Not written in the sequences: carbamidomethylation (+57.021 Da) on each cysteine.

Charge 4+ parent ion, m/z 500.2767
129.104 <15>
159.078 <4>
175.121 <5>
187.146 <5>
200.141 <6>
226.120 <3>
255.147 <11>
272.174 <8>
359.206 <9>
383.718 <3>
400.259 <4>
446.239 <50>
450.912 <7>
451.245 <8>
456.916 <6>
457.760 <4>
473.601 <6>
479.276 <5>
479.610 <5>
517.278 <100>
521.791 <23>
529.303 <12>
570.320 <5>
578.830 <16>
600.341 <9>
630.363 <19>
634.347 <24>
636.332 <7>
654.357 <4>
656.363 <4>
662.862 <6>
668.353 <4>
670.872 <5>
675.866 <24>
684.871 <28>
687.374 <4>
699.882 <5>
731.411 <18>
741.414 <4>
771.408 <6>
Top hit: KLSAEASARQPQTLASSPR
Estimated confidence: confident
Modified residues: none; Precursor mass error: +6.1 ppm; Cleavages seen: 14 of 18; Protein: Astacin-like metalloendopeptidase (ASTL, Q6HA08); Organism: Homo sapiens; Neutral mass: 1997.078 Da
Fragment matches: y1+ +R = 175.121; y2+ +P = 272.174; y3+ +S = 359.206; y4+ +S = 446.239; y5+ +A = 517.278; y6+ +L = 630.363; y7+ +T = 731.411; y12++ = 656.363; y13++ +S = 699.882; b4+ = 400.259; b5+ +E = 529.303; b6+ +A = 600.341; b7+ +S = 687.374; b9++ +AR = 457.760; b10++ +Q = 521.791; b11++ +P = 570.320; b12++ +Q = 634.347; b13++ +T = 684.871; b13+++ = 456.916; b14++ +L = 741.414; y2-NH3+ = 255.147; b13-H2O++ = 675.866; int. SA = 159.078; int. QP = 226.120

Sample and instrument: The sample material stems from Homo sapiens. Digestion: trypsin. Fragmentation technique: HCD.